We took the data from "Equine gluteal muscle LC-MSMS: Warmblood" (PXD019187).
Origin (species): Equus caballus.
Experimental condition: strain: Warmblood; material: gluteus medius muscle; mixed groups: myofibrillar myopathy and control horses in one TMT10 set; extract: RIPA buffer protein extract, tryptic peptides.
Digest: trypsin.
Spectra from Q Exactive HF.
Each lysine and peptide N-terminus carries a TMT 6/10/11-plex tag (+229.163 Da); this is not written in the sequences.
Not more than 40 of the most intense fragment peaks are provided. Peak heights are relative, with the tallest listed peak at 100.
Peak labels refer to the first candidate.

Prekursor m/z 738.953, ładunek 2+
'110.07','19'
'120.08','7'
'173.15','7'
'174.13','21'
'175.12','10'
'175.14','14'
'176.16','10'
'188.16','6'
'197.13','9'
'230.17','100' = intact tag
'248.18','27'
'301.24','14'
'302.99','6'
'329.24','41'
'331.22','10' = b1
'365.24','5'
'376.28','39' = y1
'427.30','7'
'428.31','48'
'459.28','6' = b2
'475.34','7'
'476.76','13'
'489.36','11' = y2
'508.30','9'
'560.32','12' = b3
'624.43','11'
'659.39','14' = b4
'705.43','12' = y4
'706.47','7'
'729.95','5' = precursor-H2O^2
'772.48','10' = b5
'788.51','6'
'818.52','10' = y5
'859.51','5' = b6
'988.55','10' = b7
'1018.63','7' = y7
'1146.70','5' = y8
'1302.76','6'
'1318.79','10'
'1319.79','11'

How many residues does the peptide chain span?
9 residues long.

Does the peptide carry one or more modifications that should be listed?
None to report.

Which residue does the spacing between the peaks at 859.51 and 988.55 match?
The gap amounts to 129.04; the matching residue is glutamate (E) at residue mass 129.04.

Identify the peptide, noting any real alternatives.
* TQTVLSELK: near certain

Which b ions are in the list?
b1, b2, b3, b4, b5, b6 and b7.

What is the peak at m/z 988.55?
m/z 988.55 is due to b7, that is, the first 7 residues (TQTVLSE), charge 1+.